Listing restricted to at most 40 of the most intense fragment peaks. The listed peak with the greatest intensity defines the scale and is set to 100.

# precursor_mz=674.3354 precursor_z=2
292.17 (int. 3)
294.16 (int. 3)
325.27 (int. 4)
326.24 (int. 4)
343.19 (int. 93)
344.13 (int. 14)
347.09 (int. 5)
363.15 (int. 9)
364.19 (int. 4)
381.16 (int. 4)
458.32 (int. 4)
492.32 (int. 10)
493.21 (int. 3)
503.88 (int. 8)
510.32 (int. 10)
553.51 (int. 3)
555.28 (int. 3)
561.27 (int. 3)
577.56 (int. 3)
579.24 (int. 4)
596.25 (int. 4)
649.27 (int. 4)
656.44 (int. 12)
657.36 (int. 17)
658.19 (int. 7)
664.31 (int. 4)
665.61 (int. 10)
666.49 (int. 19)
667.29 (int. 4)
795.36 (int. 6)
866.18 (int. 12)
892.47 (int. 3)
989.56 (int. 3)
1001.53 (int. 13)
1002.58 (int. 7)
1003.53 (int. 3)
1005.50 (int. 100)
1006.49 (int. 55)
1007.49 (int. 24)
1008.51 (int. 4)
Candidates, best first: {"LLDNVQANDPAR with a sodium ion in place of a proton (+21.982 Da) (unlocalised)": "90%"}
Fragment ions: {"343.19": "y3", "892.47": "y8", "1006.49": "y9", "503.88": "y9^2+", "561.27": "y10^2+", "555.28": "b5", "1005.50": "b9", "989.56": "y9-17", "665.61": "parent-18^2+", "1007.49": "y9 M+1"}

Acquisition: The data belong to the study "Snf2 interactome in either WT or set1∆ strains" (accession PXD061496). Sample origin: Saccharomyces cerevisiae. Conditions of this sample: material: Snf2-GFP affinity purification; extract: GFP nanobody pull-down, in-gel trypsin digest. enzyme=trypsin. Analysis was carried out on Orbitrap Fusion. MS2 resolution: low (0.5 m/z tolerance).